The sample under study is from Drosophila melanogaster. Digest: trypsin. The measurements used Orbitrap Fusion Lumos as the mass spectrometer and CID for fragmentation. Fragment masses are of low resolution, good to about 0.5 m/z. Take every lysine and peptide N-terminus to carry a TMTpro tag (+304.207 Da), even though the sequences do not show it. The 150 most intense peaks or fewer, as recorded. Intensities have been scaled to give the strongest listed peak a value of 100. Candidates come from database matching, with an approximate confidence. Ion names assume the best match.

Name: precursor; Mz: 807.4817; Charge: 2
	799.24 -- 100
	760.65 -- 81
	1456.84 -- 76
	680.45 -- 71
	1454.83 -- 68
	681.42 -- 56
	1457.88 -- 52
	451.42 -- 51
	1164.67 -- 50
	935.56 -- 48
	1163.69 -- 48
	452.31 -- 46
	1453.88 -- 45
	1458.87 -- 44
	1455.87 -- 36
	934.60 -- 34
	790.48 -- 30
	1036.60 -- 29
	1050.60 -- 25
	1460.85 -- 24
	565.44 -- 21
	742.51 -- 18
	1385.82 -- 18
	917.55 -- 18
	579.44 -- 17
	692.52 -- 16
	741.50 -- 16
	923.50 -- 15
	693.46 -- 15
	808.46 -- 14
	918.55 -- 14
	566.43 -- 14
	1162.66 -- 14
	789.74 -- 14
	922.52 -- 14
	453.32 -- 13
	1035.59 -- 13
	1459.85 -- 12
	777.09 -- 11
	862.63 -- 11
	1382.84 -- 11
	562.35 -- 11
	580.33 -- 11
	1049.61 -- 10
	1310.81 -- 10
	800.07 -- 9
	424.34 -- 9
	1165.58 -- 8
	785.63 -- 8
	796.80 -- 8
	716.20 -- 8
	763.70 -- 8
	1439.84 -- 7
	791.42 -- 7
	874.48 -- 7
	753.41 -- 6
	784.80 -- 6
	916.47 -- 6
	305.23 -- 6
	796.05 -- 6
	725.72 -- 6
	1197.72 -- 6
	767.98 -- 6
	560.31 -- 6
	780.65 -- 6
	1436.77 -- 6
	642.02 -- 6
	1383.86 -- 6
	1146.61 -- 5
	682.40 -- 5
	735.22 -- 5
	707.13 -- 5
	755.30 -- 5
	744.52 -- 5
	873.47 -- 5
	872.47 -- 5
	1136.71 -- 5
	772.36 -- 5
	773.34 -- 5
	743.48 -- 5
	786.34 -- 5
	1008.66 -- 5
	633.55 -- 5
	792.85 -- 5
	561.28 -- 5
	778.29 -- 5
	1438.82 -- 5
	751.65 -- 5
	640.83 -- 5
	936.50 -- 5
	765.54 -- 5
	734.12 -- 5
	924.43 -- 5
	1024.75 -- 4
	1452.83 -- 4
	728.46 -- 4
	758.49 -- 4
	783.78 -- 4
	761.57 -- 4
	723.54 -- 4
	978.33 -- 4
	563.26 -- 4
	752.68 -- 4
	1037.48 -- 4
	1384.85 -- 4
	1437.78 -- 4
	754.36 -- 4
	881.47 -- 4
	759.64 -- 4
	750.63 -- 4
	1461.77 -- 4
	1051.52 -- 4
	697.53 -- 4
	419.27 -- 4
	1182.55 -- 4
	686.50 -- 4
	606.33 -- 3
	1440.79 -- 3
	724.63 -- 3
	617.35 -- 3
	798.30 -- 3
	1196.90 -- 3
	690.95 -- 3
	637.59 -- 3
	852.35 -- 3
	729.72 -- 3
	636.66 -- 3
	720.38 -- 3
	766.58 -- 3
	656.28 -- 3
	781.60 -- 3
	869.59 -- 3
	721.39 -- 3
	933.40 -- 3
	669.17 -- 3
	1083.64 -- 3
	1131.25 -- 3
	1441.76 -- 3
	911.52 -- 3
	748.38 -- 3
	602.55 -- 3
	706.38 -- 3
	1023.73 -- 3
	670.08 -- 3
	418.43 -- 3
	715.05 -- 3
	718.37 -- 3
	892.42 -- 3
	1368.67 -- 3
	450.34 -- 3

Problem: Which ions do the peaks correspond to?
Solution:
| m/z | ion |
|---|---|
| 424.34 | a1+ |
| 451.42 | y1+ |
| 562.35 | y2-NH3+ |
| 563.26 | y2-NH3+ isotope |
| 565.44 | b2+ |
| 579.44 | y2+ |
| 680.45 | b3+ |
| 692.52 | y3+ |
| 917.55 | y5-NH3+ |
| 922.52 | b5+ |
| 934.60 | y5+ |
| 1035.59 | b6+ |
| 1049.61 | y6+ |
| 1162.66 | y7+ |
| 1163.69 | b7+ |

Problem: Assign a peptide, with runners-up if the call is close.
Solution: FIDNQLQK (prob. 95%)

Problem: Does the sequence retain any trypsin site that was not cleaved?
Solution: No missed sites.

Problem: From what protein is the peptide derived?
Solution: Uncharacterized protein, isoform B (Dmel\CG17258, Q9VQL0), residues 109 to 116 (shared; other genes: 1).

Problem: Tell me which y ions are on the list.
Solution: y1, y2, y3, y5, y6 and y7.

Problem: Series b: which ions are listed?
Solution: b2, b3, b5, b6 and b7.